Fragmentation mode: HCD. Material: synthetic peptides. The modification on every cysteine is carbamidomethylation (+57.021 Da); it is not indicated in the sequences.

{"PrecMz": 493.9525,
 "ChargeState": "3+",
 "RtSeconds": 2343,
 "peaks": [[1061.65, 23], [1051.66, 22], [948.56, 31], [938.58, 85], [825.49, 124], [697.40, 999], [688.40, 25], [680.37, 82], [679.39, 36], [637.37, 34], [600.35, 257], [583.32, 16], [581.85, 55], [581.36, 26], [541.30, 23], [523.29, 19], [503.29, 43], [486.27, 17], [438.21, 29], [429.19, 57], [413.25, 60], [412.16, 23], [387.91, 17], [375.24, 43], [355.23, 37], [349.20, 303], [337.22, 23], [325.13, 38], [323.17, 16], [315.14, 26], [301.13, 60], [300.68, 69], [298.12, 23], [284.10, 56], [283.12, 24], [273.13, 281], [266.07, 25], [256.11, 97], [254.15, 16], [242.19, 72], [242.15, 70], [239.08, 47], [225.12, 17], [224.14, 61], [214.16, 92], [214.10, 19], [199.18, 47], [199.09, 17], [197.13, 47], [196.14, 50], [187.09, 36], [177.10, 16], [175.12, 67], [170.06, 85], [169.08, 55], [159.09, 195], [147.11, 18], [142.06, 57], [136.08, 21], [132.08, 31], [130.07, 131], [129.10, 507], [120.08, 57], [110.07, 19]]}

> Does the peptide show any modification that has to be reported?
No, there is none to report.

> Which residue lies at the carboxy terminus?
R, arginine.

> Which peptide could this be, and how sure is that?
NWQLLKPPQSLR
Match probability: 98%

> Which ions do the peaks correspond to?
159.09 is immonium W, 175.12 is y1, 214.16 is internal QL-CO, 242.15 is internal QL, 242.19 is internal LK, 273.13 is a2, 283.12 is b2-H2O, 284.10 is b2-NH3, 300.68 is y5 2+, 301.13 is b2, 315.14 is internal WQ, 323.17 is internal PPQ, 349.20 is y6 2+, 355.23 is internal QLL, 375.24 is y3, 412.16 is b3-NH3, 413.25 is y7 2+, 429.19 is b3, 486.27 is y4-NH3, 503.29 is y4, 523.29 is internal PPQSL, 581.36 is y10-H2O 2+, 581.85 is y10-NH3 2+, 583.32 is y5-NH3, 600.35 is y5, 679.39 is y6-H2O, 680.37 is y6-NH3, 697.40 is y6, 825.49 is y7, 938.58 is y8, 1051.66 is y9

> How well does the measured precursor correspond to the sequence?
m/z (calc) = 493.9525; error = -0.1 ppm.

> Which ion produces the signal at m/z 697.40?
The peak at m/z 697.40 is the ion y6, which here means the last 6 residues (PPQSLR), charge 1+.